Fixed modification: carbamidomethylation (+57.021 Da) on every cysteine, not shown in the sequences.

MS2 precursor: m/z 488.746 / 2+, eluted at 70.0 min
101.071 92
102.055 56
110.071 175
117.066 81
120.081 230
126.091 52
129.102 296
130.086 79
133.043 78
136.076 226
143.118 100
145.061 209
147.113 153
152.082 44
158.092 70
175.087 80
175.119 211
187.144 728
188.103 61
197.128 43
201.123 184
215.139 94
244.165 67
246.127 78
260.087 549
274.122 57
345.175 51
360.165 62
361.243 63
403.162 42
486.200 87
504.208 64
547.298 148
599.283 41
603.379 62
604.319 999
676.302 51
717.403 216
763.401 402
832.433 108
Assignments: 175.119 y1, 547.298 y4, 604.319 y5, 717.403 y6, 832.433 y7, 145.061 b2, 260.087 b3, 158.092 y1-NH3, 360.165 y2-NH3, 117.066 a2
Top hit: SGDIGGLW(ox)R (75%); else none of these (25%)
Precursor neutral mass: 975.477 Da

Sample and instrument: Derived from Mus musculus. Conditions of this sample: genotype: wild type; material: bladder; extract: integral membrane fraction (carbonate-extracted); time: adult. For digestion, trypsin was used.